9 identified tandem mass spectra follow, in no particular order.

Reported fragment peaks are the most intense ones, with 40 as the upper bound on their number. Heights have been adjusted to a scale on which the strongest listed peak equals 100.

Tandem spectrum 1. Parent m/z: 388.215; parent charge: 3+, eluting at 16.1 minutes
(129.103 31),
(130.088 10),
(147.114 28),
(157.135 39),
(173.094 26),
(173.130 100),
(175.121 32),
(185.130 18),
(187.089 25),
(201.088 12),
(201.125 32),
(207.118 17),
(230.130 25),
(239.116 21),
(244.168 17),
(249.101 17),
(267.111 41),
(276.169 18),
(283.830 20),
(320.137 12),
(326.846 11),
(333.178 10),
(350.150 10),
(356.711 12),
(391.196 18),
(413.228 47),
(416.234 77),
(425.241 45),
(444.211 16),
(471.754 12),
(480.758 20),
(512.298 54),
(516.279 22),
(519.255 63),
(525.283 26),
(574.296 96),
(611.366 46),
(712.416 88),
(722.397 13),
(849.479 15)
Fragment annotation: 173.13 is int. TV-CO, 712.42 is y_6, 416.23 is y_7-H2O++, 512.30 is y_4, 413.23 is y_3, 611.37 is y_5, 425.24 is y_7++, 267.11 is int. EH, 157.14 is a_2, 175.12 is y_1, 201.13 is int. TV, 525.28 is y_9++, 173.09 is int. AE-CO, 516.28 is y_9-H2O++, 239.12 is int. HT, 283.83 is y_7+++, 480.76 is y_8-H2O++, 185.13 is b_2, 276.17 is y_2, 207.12 is y_3++, 249.10 is int. EH-H2O, 849.48 is y_7, 356.71 is y_6++, 201.09 is int. AE, 326.85 is y_8+++
Assignment: LAEHTVVHTR - near certain

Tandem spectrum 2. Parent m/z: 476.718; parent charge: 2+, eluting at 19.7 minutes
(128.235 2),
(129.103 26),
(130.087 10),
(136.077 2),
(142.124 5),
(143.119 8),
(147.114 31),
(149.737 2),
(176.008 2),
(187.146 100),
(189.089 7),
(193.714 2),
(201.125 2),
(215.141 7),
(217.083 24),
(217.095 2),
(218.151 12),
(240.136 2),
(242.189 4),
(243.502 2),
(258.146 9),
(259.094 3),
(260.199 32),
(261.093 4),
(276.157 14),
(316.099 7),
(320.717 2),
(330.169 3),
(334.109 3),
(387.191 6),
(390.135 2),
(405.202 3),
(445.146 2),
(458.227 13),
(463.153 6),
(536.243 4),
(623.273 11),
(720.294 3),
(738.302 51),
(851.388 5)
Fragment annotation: 187.15 is a_2, 738.30 is y_6, 147.11 is y_1, 129.10 is y_1-H2O, 276.16 is y_2, 623.27 is y_5, 130.09 is y_1-NH3, 258.15 is y_2-H2O, 215.14 is b_2, 316.10 is int. DSM-H2O, 387.19 is y_3-H2O, 463.15 is int. DSME, 851.39 is y_7, 536.24 is y_4, 261.09 is int. ME, 720.29 is y_6-H2O, 259.09 is int. EE, 330.17 is b_3, 334.11 is int. DSM, 405.20 is y_3, 390.14 is int. MEE
Assignment: TIDSMEEK - near certain

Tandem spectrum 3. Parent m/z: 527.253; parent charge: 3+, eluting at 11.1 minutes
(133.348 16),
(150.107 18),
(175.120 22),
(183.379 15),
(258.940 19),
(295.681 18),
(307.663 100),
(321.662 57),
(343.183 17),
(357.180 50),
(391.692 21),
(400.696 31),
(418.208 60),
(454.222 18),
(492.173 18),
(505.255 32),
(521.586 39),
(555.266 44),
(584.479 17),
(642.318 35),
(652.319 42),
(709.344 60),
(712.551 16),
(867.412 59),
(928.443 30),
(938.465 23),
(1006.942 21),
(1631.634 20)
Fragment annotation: 418.21 is y_4, 709.34 is y_7, 867.41 is y_9, 321.66 is b_5++, 357.18 is b_6++, 555.27 is y_5, 652.32 is y_6, 521.59 is p-NH3+++, 642.32 is b_5, 505.26 is b_4, 400.70 is b_7++, 928.44 is b_9, 175.12 is y_1, 391.69 is b_7-H2O++
Assignment: YRGQHASAGPHGGER - near certain

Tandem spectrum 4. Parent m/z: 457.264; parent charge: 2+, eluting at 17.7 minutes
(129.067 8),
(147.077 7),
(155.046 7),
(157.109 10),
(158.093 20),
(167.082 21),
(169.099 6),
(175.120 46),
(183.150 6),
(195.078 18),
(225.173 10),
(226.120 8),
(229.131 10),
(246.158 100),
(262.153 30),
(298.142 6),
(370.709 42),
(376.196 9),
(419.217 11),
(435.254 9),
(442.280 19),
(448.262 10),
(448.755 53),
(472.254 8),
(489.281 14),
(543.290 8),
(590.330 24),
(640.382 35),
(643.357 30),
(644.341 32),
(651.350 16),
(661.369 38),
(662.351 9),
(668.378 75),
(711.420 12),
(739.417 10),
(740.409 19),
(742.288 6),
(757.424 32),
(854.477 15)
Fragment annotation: 246.16 is y_2, 668.38 is b_6, 448.76 is p-NH3++, 175.12 is y_1, 640.38 is a_6, 757.42 is y_7, 644.34 is y_6, 158.09 is y_1-NH3, 442.28 is b_4, 651.35 is b_6-NH3, 711.42 is a_7, 448.26 is p-H2O++, 739.42 is b_7, 229.13 is y_2-NH3, 157.11 is y_1-H2O, 543.29 is y_5, 472.25 is y_4, 169.10 is int. AP, 298.14 is int. APE
Assignment: RLTAPEAR - near certain

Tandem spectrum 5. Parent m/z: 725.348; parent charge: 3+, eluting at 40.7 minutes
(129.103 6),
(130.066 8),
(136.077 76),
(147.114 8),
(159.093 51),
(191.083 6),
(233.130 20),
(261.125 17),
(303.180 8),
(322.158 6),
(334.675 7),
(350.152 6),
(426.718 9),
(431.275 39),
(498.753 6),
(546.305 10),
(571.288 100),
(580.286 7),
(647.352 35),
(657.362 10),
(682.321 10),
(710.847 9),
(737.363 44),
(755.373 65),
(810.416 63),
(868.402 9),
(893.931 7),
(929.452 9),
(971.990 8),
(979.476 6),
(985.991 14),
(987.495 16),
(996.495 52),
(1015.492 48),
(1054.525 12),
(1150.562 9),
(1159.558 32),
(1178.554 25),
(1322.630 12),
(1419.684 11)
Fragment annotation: 571.29 is b_5, 136.08 is imm(Y), 755.37 is b_7, 810.42 is y_6, 996.50 is y_7, 159.09 is imm(W), 1015.49 is b_9, 737.36 is b_7-H2O, 431.28 is y_3, 647.35 is y_5, 1159.56 is y_8, 1178.55 is b_10, 233.13 is int. PY-CO, 261.13 is int. PY, 987.50 is a_9, 1322.63 is y_9, 1419.68 is y_10, 546.31 is y_4, 426.72 is b_8++, 1150.56 is a_10, 147.11 is y_1, 334.68 is b_6++, 580.29 is y_8++, 322.16 is int. YW-CO, 129.10 is y_1-H2O, 498.75 is y_7++, 979.48 is y_7-NH3, 350.15 is int. YW
Assignment: REGIDPSPYYWYTDQRK - near certain

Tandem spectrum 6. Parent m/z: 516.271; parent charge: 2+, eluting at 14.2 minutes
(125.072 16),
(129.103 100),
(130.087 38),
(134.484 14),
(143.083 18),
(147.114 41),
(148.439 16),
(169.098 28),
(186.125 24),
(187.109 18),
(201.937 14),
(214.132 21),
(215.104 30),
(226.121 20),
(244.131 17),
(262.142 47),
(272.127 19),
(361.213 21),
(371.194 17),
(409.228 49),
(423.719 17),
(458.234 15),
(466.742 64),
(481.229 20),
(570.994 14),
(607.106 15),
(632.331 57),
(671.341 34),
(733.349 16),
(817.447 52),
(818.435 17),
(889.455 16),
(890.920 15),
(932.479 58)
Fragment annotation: 129.10 is y_1-H2O, 466.74 is y_9++, 932.48 is y_9, 632.33 is y_6, 817.45 is y_8, 409.23 is y_8++, 262.14 is y_2, 147.11 is y_1, 130.09 is y_1-NH3, 671.34 is b_7, 215.10 is b_2, 186.13 is int. GK, 361.21 is y_3, 272.13 is b_3, 187.11 is a_2, 244.13 is a_3, 371.19 is int. DGVV, 458.23 is y_9-NH3++
Assignment: VDGKDGVVDK - near certain

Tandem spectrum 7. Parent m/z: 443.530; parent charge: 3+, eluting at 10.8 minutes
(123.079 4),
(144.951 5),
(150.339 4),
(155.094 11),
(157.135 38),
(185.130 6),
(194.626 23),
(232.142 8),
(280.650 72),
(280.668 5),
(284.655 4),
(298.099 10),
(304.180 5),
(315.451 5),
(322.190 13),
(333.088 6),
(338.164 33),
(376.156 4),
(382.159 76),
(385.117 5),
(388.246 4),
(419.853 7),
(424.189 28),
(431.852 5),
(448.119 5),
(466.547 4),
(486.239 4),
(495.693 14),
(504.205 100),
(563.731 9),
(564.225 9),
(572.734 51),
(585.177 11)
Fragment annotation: 504.21 is y_9++, 382.16 is y_10+++, 280.65 is y_5++, 572.73 is y_10++, 157.14 is a_2, 338.16 is y_6++, 424.19 is y_8++, 194.63 is y_3++, 495.69 is y_9-NH3++, 322.19 is b_3, 298.10 is int. HC[Carbamidomethyl], 564.23 is y_10-NH3++, 563.73 is y_10-H2O++, 232.14 is y_2, 419.85 is y_11+++, 333.09 is int. C[Carbamidomethyl]GD, 185.13 is b_2, 304.18 is b_3-H2O, 448.12 is int. C[Carbamidomethyl]GDD, 388.25 is y_3
Assignment: AIHC[Carbamidomethyl]GDDGDRGR - near certain

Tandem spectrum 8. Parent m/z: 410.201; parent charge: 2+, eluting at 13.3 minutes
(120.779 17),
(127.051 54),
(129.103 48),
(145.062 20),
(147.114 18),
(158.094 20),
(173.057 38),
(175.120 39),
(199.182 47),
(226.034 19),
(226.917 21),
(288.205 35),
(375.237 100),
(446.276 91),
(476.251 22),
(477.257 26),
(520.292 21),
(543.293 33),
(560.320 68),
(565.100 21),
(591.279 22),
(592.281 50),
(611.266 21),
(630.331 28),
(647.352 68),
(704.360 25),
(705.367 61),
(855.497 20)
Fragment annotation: 375.24 is y_3, 446.28 is y_4, 647.35 is y_6, 560.32 is y_5, 175.12 is y_1, 173.06 is b_2, 288.21 is y_2, 543.29 is y_5-NH3, 630.33 is y_6-NH3, 158.09 is y_1-NH3, 145.06 is a_2
Assignment: GDSNASLR - near certain

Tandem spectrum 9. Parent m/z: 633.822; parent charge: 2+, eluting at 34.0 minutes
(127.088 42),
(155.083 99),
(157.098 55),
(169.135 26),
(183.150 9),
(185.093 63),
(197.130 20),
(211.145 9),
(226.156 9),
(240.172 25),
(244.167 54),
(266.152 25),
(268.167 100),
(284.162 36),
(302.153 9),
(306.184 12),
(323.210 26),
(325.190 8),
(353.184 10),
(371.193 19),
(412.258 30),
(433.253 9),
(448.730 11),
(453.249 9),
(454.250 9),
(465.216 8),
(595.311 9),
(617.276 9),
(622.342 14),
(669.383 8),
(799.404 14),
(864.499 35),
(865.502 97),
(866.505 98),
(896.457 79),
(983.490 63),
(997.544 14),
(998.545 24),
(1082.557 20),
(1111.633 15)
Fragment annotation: 896.46 is y_8, 983.49 is y_9, 185.09 is b_2, 157.10 is a_2, 244.17 is y_2, 284.16 is b_3, 266.15 is b_3-H2O, 1082.56 is y_10, 371.19 is b_4, 799.40 is y_7, 448.73 is y_8++, 353.18 is b_4-H2O, 302.15 is int. PGF, 595.31 is y_5, 226.16 is y_2-H2O, 465.22 is int. PGFY
Assignment: SPVSPGFYSTPK - near certain

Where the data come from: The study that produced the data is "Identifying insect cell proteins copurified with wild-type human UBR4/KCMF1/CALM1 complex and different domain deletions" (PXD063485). The biological material was derived from Trichoplusia ni. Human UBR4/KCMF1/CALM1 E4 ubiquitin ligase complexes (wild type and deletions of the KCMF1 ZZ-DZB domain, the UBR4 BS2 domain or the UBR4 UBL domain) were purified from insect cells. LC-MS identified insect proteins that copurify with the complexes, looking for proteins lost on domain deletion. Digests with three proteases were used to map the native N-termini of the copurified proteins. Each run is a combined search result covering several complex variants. Conditions of this sample: strain: High Five cells; material: purified recombinant human UBR4/KCMF1/CALM1 complex with copurified insect proteins; extract: HisTrap affinity and size-exclusion purification. Cleavage enzyme: trypsin. Peptides were fragmented with HCD and the spectra were recorded on Orbitrap Exploris 480.